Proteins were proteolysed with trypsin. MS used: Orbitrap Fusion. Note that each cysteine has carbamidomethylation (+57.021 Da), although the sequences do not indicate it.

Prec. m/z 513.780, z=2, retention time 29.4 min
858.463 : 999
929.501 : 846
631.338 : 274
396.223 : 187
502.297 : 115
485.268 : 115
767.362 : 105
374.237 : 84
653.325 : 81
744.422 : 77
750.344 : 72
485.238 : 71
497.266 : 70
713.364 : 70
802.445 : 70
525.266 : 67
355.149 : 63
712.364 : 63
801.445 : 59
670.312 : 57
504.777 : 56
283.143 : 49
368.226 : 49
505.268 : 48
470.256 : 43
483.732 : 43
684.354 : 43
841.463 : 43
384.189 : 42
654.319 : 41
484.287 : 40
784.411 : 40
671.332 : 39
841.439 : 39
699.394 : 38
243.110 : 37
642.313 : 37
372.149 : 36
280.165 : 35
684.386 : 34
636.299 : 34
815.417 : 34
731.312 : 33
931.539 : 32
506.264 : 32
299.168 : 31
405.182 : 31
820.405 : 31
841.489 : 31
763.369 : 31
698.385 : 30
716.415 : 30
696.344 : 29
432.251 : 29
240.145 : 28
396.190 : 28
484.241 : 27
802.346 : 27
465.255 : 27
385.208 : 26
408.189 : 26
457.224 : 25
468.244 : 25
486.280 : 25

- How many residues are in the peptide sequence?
  A total of 10 residues.

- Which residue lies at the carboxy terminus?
  It is lysine (K).

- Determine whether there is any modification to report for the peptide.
  None.

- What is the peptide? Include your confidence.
  PAGGIEQNIK
Confidence in the match: 0.99

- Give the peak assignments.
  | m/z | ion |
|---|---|
| 374.24 | y3 +NIK |
| 502.30 | y4 +Q |
| 631.34 | y5 +E |
| 744.42 | y6 +I |
| 801.45 | y7 +G |
| 858.46 | y8 +G |
| 929.50 | y9 +A |
| 465.26 | y9 2+ |
| 283.14 | b4 |
| 396.22 | b5 +I |
| 525.27 | b6 +E |
| 653.33 | b7 +Q |
| 767.36 | b8 +N |
| 484.29 | y4-H2O |
| 485.27 | y4-NH3 |
| 784.41 | y7-NH3 |
| 841.44 | y8-NH3 |
| 636.30 | b7-NH3 |
| 750.34 | b8-NH3 |
| 368.23 | a5 |
| 504.78 | p-H2O 2+ |
| 505.27 | p-NH3 2+ |
| 243.11 | internal QN |
| 299.17 | internal AGGI |
| 372.15 | internal EQN |
| 485.24 | internal IEQN |